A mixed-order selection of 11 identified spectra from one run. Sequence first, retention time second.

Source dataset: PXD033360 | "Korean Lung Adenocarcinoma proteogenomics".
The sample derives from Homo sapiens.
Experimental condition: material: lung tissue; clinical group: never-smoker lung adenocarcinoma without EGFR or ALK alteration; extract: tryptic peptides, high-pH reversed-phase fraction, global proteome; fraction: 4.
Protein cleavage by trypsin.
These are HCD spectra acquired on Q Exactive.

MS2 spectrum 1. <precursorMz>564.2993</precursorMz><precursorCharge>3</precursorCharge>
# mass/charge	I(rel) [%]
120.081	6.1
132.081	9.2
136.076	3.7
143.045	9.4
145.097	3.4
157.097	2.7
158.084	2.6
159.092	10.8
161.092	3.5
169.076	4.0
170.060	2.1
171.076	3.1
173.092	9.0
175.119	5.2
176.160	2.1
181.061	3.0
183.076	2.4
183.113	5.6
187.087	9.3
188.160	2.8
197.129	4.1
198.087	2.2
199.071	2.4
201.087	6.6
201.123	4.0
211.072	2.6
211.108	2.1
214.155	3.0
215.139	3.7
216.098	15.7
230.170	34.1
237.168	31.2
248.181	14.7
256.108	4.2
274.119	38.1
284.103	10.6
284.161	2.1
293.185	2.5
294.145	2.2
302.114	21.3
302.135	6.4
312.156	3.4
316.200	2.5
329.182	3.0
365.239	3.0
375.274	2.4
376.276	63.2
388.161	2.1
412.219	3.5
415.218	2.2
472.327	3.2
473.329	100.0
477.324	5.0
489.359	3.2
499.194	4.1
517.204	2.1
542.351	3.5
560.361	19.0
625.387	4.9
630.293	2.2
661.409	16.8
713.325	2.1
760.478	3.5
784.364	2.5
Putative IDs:
  DWSQITAEVTSPK(+229.16) | 99%
Marked peaks:
473.329,y2
376.276,y1
274.119,a2
230.170,intact tag
237.168,y2^2
302.114,b2
560.361,y3
661.409,y4
216.098,int(SQ)
159.092,imm(W)
284.103,b2-18
173.092,int(TA)
201.087,int(AE)
302.135,int(TAE)
183.113,int(VT-18)
499.194,b4-18
197.129,int(IT-18)
201.123,int(VT)
215.139,int(IT)
542.351,y3-18
760.478,y5
145.097,int(TA-28)
329.182,int(SQI)
784.364,b7-18
183.076,int(AE-18)
415.218,int(ITAE)
630.293,b5
198.087,int(SQ-18)
713.325,b6-18
517.204,b4
Retention time: 155.7 min

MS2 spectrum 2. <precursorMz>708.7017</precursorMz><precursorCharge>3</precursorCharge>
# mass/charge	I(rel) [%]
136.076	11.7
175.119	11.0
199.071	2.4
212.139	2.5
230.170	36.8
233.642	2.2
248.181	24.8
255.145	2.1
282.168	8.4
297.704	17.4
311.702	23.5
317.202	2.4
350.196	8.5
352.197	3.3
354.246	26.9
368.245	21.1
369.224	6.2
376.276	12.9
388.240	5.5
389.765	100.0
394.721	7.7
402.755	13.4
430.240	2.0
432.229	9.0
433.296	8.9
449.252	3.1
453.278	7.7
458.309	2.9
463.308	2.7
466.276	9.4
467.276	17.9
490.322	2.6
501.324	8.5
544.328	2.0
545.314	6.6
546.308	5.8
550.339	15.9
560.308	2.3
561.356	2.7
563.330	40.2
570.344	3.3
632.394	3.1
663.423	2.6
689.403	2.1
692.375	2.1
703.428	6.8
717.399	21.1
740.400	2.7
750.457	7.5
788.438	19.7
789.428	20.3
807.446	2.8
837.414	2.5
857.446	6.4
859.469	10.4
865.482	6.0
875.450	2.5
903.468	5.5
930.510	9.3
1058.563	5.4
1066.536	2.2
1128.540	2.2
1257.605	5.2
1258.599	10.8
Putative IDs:
  (+229.16)-SAISEAAAQYNPEPPPPR | 99%
Marked peaks:
563.330,y5
230.170,intact tag
717.399,b5
789.428,y7
788.438,b6
136.076,imm(Y)
175.119,y1
859.469,b7
466.276,y4
930.510,b8
501.324,b3
282.168,y5^2
369.224,y3
546.308,y5-17
388.240,b2
903.468,y8
1058.563,b9
352.197,y3-17
570.344,b4-18
449.252,y4-17
317.202,b1
1066.536,y9
233.642,y4^2
255.145,y2-17
689.403,a5
692.375,y6
Retention time: 123.0 min

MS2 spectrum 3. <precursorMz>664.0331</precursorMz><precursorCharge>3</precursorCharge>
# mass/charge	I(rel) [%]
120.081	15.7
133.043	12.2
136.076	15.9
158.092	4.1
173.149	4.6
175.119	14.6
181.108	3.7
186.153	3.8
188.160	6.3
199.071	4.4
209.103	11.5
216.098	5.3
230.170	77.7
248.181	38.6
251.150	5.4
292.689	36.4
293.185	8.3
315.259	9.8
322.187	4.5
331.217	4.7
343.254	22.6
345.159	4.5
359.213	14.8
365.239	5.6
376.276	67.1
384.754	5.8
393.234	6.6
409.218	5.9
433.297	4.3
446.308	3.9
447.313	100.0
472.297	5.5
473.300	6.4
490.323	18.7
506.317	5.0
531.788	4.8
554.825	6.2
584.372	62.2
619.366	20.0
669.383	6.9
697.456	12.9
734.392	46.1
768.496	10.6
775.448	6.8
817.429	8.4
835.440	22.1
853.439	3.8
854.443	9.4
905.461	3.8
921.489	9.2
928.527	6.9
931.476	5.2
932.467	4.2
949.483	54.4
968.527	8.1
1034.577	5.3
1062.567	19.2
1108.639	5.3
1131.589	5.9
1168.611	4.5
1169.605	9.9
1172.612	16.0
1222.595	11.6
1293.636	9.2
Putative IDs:
  (+229.16)-LFEDTNLC(+57.02)AIHAK(+229.16) | 99%
Marked peaks:
447.313,y2
230.170,intact tag
376.276,y1
584.372,y3
949.483,b6
734.392,b4
292.689,y3^2
343.254,b1
835.440,b5
619.366,b3
1062.567,b7
490.323,b2
120.081,imm(F)
697.456,y4
133.043,imm(C(cam))
1222.595,b8
209.103,int(HA)
768.496,y5
315.259,a1
1293.636,b9
921.489,a6
817.429,b5-18
928.527,y6
384.754,y5^2
251.150,int(IH)
1034.577,a7
216.098,int(TN)
931.476,b6-18
345.159,int(LC(+57.02)A)
322.187,int(AIH)
181.108,int(HA-28)
Retention time: 143.8 min

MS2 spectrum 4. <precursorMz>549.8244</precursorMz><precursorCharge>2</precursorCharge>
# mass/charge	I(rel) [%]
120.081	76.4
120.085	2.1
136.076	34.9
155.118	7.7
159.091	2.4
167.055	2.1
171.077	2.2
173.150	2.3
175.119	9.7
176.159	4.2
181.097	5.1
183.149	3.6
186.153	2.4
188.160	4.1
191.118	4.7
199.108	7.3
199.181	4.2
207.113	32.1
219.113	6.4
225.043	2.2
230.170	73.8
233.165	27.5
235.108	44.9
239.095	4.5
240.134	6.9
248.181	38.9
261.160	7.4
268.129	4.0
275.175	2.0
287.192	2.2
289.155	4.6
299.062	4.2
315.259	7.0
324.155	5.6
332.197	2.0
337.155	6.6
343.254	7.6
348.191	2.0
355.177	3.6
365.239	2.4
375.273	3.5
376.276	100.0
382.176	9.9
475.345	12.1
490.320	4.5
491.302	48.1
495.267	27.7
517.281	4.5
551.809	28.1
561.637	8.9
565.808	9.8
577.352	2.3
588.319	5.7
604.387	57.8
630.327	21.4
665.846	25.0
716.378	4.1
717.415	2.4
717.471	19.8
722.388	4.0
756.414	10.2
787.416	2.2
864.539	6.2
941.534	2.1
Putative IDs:
  YAFLLDK(+229.16) | 98%
Marked peaks:
376.276,y1
120.081,imm(F)
230.170,intact tag
604.387,y3
491.302,y2
235.108,b2
136.076,imm(Y)
207.113,a2
233.165,int(FL-28)
717.471,y4
382.176,b3
261.160,int(FL)
219.113,int(AF)
864.539,y5
191.118,int(AF-28)
332.197,int(AFL)
Retention time: 147.2 min

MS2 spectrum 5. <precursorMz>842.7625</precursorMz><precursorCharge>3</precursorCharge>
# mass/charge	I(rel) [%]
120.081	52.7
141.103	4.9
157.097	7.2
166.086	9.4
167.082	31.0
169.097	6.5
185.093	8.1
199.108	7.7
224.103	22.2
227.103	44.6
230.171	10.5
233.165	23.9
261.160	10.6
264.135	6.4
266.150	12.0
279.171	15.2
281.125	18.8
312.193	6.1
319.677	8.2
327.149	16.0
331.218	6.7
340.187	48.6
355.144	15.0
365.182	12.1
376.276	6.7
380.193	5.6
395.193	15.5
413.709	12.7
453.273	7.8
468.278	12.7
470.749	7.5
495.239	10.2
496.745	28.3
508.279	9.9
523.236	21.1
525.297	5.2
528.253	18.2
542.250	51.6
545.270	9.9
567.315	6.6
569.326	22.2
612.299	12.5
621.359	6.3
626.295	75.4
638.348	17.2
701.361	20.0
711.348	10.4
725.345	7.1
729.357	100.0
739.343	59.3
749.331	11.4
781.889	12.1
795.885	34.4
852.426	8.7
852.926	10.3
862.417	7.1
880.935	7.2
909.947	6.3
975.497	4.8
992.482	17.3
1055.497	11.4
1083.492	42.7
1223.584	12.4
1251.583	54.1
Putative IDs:
  (+229.16)-THTC(+57.02)PPC(+57.02)PAPELLGGPSVFLF | 99%
Marked peaks:
729.357,b4
626.295,b9^2
739.343,b11^2
1251.583,b9
120.081,imm(F)
542.250,b7^2
340.187,int(PEL)
227.103,int(PE)
1083.492,b7
795.885,b12^2
167.082,int(PS-18)
569.326,b3
523.236,int(PPC(+57.02)PA)
701.361,a4
992.482,b17-18^2
395.193,int(PAPE)
279.171,y2
355.144,int(C(+57.02)PP)
413.709,b5^2
468.278,b2
1223.584,a9
365.182,b4^2
266.150,int(PAP)
1055.497,a7
261.160,y2-18
230.171,intact tag
711.348,b4-18
852.926,b13^2 13C
508.279,int(PAPEL)
166.086,y1
852.426,b13^2
185.093,int(PS)
453.273,int(PELL)
199.108,int(PE-28)
157.097,int(PS-28)
880.935,b14^2
331.218,b1
567.315,int(PELLGG)
169.097,int(PA)
621.359,int(PAPELL)
141.103,int(PA-28)
Retention time: 175.6 min

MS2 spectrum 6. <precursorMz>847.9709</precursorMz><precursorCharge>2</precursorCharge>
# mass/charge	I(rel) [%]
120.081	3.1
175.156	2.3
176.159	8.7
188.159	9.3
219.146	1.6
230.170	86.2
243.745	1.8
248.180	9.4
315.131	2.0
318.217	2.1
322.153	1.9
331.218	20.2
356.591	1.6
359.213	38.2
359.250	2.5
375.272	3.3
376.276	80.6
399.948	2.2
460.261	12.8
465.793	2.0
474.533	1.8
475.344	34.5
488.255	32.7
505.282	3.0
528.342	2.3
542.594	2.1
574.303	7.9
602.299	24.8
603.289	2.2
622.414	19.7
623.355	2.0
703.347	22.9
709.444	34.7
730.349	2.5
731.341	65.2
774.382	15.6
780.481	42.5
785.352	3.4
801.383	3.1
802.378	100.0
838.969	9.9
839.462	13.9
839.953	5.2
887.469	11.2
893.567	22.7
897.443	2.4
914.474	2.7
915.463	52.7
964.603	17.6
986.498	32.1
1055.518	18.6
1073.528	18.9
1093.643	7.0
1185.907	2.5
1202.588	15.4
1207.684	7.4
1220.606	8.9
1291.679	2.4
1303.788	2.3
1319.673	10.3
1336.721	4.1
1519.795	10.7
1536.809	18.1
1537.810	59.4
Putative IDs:
  (+229.16)-EENEAIASFVK(+229.16) | 99%
Marked peaks:
802.378,b5
230.170,intact tag
376.276,y1
731.341,b4
915.463,b6
780.481,y5
359.213,b1
709.444,y4
475.344,y2
488.255,b2
986.498,b7
602.299,b3
703.347,a4
893.567,y6
331.218,a1
622.414,y3
1073.528,b8
1055.518,b8-18
964.603,y7
774.382,a5
1202.588,b9-18
839.462,p-17^2
460.261,a2
887.469,a6
1319.673,b10
838.969,p-18^2
1220.606,b9
574.303,a3
1207.684,y9
1093.643,y8
1336.721,y10
785.352,b5-17
120.081,imm(F)
359.250,y1-17
897.443,b6-18
1291.679,a10
315.131,int(NEA)
Retention time: 144.8 min

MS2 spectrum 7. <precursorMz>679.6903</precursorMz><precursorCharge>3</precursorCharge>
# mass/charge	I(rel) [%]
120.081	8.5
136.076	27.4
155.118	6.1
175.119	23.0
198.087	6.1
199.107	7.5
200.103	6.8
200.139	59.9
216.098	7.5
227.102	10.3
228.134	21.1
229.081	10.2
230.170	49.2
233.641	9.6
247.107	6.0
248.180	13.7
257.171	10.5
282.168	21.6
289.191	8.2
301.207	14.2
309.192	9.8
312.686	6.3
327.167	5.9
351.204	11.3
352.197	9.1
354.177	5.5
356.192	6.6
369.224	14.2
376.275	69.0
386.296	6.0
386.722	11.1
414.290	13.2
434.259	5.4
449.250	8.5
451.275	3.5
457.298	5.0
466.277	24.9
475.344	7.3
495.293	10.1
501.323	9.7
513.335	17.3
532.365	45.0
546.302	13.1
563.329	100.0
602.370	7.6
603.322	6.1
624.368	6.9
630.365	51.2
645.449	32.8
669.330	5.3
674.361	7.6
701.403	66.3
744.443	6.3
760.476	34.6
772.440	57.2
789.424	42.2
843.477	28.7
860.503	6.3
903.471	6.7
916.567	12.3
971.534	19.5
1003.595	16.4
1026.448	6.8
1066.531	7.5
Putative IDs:
  (+229.16)-AISEAAAQYNPEPPPPR | 99%
Marked peaks:
563.329,y5
701.403,b5
772.440,b6
630.365,b4
230.170,intact tag
789.424,y7
843.477,b7
136.076,imm(Y)
466.277,y4
175.119,y1
282.168,y5^2
971.534,b8
301.207,b1
369.224,y3
414.290,b2
546.302,y5-17
227.102,int(PE)
501.323,b3
233.641,y4^2
352.197,y3-17
449.250,y4-17
602.370,a4
674.361,y6-18
199.107,int(PE-28)
1066.531,y9
200.103,int(AQ)
903.471,y8
744.443,a6
386.296,a2
Retention time: 119.3 min

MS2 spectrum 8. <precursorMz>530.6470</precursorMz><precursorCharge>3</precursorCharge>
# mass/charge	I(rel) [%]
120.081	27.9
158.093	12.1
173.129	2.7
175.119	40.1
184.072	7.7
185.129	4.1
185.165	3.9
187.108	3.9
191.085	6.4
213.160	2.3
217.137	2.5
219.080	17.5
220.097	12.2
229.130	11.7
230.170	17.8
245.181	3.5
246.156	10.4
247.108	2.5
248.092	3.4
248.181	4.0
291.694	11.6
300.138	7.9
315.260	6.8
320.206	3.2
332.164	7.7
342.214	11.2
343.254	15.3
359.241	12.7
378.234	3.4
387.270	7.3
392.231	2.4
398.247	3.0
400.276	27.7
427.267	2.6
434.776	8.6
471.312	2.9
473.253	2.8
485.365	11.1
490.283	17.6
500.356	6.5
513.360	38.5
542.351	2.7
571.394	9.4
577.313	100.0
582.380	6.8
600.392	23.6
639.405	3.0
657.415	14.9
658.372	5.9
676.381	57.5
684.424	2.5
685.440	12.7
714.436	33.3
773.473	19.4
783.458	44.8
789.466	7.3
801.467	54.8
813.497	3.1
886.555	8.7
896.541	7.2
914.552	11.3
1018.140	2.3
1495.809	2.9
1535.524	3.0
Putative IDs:
  (+229.16)-LGLSGGSLVSMLAR | 99%
Marked peaks:
577.313,y5
676.381,y6
801.467,b7
783.458,b7-18
175.119,y1
513.360,b3
714.436,b6
400.276,b2
600.392,b4
773.473,a7
230.170,intact tag
490.283,y4
219.080,int(SM)
343.254,b1
657.415,b5
359.241,y3
158.093,y1-17
229.130,y2-17
914.552,b8
342.214,y3-17
485.365,a3
246.156,y2
886.555,a8
332.164,int(SML)
789.466,y7
896.541,b8-18
315.260,a1
582.380,b4-18
191.085,int(SM-28)
658.372,y6-18
185.129,int(LA)
185.165,int(LV-28)
187.108,int(VS)
639.405,b5-18
473.253,y4-17
213.160,int(LV)
Retention time: 168.2 min

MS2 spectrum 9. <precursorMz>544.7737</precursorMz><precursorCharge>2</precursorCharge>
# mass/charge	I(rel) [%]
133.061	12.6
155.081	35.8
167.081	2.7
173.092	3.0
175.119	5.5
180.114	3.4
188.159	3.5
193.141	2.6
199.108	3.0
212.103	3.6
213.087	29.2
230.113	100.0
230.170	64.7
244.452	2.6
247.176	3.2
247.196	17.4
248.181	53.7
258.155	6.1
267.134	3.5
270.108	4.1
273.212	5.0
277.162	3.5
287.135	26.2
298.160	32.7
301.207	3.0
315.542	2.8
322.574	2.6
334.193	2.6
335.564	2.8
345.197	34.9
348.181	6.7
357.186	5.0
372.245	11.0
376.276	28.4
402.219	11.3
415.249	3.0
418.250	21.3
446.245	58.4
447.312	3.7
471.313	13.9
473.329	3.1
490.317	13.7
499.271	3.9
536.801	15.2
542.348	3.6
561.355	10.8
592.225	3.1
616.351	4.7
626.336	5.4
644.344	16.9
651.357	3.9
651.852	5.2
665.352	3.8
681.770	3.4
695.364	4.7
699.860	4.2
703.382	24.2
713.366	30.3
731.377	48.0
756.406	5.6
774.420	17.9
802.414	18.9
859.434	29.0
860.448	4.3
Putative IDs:
  (+229.16)-DTPTSAGPN | 99%
Marked peaks:
230.113,y2
230.170,intact tag
446.245,b2
731.377,b5
155.081,int(GP)
345.197,b1
713.366,b5-18
213.087,y2-17
859.434,b7
287.135,y3
703.382,a5
418.250,a2
802.414,b6
774.420,a6
644.344,b4
133.061,y1
626.336,b4-18
616.351,a4
270.108,y3-17
212.103,y2-18
199.108,int(TP)
Retention time: 80.7 min

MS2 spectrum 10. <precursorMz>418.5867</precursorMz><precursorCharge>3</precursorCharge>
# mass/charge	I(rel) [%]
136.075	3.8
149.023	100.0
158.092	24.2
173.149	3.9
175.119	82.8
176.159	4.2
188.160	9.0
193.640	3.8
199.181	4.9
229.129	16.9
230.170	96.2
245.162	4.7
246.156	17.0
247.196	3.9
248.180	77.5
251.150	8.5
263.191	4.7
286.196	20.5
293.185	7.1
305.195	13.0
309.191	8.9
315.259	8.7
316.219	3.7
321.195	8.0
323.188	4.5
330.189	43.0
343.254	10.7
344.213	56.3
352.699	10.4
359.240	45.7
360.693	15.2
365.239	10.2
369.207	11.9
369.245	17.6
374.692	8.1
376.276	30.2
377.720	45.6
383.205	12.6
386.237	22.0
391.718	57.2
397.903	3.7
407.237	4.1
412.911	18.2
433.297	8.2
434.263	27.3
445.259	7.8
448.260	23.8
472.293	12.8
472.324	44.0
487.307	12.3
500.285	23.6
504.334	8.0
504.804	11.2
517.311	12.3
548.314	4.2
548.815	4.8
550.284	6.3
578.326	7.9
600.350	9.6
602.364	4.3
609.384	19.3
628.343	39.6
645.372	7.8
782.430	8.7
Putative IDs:
  (+229.16)-RMQHLIAR | 99%
Marked peaks:
230.170,intact tag
175.119,y1
391.718,b4^2
359.240,y3
472.324,y4
628.343,b3-17
158.092,y1-17
448.260,b5^2
500.285,b2-17
609.384,y5
412.911,p-17^3
246.156,y2
229.129,y2-17
305.195,y5^2
383.205,b4-17^2
517.311,b2
504.804,b6^2
782.430,b4
645.372,b3
323.188,b3^2
193.640,b1^2
Retention time: 69.0 min

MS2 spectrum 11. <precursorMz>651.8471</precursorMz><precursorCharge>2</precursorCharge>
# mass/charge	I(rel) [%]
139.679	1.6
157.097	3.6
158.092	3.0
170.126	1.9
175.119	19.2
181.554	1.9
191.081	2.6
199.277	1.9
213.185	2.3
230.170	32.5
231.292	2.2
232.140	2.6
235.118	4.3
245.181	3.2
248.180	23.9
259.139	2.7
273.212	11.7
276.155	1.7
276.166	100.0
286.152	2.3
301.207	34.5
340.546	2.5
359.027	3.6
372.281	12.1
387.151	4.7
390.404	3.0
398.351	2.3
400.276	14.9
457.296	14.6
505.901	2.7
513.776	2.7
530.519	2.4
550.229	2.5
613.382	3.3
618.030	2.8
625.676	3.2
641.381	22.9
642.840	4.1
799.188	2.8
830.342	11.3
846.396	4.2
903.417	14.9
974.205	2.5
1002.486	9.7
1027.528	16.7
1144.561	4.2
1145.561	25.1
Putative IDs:
  (+229.16)-AVGPSPSSDTR | 99%
Marked peaks:
276.166,y2
301.207,b1
230.170,intact tag
641.381,b5
175.119,y1
1027.528,b9
400.276,b2
903.417,y9
457.296,b3
372.281,a2
273.212,a1
1002.486,y10
387.151,int(PSSD)
846.396,y8
642.840,p-18^2
157.097,int(VG)
158.092,y1-17
259.139,y2-17
Retention time: 76.8 min